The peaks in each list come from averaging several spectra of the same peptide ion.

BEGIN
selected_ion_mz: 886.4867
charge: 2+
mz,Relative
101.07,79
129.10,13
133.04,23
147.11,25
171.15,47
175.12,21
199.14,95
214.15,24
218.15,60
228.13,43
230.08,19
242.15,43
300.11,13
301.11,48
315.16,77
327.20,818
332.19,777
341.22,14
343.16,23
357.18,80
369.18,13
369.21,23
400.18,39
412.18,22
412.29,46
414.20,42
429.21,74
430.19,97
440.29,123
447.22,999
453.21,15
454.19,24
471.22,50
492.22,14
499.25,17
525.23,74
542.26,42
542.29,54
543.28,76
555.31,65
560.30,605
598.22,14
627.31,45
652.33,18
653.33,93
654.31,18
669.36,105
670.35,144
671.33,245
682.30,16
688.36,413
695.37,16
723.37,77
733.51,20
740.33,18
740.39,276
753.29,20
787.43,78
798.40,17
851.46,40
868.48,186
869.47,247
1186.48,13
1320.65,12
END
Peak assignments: Q immonium (101.07) | y1-H2O (129.10) | y1 (147.11) | VV-CO internal (171.15) | VV internal (199.14) | QI-CO internal (214.15) | y2 (218.15) | VQ internal (228.13) | DN internal (230.08) | QI internal (242.15) | DNA internal (301.11) | y3-NH3 (315.16) | VVQ internal (327.20) | y3 (332.19) | VQI internal (341.22) | IDN internal (343.16) | QID internal (357.18) | b4-H2O (414.20) | y4-H2O (429.21) | y4-NH3 (430.19) | LVVQ internal (440.29) | y4 (447.22) | QIDN internal (471.22) | y5-H2O (542.29) | y5-NH3 (543.28) | y5 (560.30) | y6-H2O (670.35) | y6-NH3 (671.33) | y6 (688.36) | y7 (787.43)
Candidate: SKSENARLVVQIDNAK
Probability correct: 0.90
Chemical formula: C74H130N24O26; Monoisotopic mass: 1770.9588 Da; Matched intensity: 76%; Order not shown by the fragments: S1-V9

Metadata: Taxonomy: Homo sapiens. How were the ions fragmented? By HCD.